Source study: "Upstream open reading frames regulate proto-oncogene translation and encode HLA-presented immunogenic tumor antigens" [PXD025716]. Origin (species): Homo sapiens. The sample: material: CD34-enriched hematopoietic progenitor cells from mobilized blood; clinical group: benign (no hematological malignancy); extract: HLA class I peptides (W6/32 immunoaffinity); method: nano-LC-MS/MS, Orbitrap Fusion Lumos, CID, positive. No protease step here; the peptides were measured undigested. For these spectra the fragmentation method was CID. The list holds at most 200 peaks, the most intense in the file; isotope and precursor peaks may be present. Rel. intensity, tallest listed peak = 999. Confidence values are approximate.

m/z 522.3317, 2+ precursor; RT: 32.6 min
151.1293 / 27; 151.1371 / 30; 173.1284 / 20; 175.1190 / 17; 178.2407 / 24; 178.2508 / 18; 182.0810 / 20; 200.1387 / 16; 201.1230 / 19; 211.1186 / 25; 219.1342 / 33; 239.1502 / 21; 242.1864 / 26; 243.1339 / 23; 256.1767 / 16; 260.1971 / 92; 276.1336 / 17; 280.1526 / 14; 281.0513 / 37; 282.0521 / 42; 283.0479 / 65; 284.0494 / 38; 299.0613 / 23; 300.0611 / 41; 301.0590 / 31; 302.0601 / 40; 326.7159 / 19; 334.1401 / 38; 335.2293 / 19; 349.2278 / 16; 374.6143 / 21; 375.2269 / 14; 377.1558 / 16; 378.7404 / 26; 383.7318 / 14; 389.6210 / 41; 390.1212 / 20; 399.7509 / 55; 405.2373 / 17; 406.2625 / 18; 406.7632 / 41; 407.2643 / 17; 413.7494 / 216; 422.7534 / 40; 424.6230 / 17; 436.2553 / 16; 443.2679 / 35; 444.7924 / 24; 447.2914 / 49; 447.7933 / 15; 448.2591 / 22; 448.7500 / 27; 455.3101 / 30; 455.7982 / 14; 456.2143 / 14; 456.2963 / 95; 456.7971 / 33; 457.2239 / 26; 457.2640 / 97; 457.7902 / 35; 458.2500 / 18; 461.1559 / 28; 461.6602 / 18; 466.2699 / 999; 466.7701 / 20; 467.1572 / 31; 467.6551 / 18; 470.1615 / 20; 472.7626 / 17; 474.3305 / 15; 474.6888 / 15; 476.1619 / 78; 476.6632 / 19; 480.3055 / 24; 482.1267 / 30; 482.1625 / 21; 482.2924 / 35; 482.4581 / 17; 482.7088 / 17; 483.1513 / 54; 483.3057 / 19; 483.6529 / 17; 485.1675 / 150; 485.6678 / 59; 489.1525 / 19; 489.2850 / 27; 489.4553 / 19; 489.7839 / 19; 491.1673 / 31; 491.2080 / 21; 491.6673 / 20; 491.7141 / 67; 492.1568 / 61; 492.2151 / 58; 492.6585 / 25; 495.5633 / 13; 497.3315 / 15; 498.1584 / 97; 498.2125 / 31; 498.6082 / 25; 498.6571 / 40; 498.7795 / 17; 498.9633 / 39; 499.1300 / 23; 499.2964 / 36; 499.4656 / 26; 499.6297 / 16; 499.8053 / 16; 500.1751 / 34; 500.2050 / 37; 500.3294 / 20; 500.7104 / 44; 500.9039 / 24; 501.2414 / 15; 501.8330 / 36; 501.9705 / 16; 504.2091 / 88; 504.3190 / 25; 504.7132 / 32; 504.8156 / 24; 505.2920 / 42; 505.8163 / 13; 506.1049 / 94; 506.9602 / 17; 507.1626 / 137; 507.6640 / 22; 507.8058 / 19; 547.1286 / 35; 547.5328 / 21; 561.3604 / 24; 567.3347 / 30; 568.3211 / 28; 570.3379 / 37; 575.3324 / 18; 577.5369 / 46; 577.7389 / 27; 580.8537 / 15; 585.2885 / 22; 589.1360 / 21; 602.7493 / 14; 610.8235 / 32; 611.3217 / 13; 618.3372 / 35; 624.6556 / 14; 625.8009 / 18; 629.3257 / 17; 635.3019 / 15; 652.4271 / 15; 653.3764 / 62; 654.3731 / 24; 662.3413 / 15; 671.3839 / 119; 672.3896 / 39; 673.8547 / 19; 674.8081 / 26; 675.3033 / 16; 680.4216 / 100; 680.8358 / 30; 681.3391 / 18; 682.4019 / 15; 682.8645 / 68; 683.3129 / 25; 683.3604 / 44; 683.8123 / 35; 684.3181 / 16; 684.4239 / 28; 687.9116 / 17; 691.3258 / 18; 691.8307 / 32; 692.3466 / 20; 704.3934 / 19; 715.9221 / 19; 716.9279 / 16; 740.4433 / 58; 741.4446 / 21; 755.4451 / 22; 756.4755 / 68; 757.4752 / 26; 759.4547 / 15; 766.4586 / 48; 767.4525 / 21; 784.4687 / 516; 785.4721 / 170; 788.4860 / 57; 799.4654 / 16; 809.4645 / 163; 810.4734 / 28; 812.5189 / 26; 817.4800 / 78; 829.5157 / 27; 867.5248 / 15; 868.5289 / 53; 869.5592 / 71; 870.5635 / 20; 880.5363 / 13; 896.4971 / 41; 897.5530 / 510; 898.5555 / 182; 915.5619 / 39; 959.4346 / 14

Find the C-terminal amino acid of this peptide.
Lysine, K.

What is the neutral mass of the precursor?
1042.649 Da, from (m/z − 1.00728) × 2.

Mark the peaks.
m/z 260.1971: y2
m/z 474.3305: y4
m/z 561.3604: y5
m/z 788.4860: y7
m/z 256.1767: b2
m/z 483.3057: b4
m/z 570.3379: b5
m/z 671.3839: b6
m/z 784.4687: b7
m/z 897.5530: b8
m/z 242.1864: y2-H2O
m/z 239.1502: b2-NH3
m/z 653.3764: b6-H2O
m/z 766.4586: b7-H2O
m/z 383.7318: b7-H2O++
m/z 455.3101: a4
m/z 756.4755: a7
m/z 869.5592: a8
m/z 672.3896: b6 isotope
m/z 757.4752: a7 isotope
m/z 785.4721: b7 isotope
m/z 870.5635: a8 isotope
m/z 898.5555: b8 isotope

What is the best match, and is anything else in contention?
VRNLSTILK
Assignment confidence: 0.99

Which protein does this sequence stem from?
Cell cycle checkpoint protein RAD1 (RAD1, O60671), residues 24 to 32.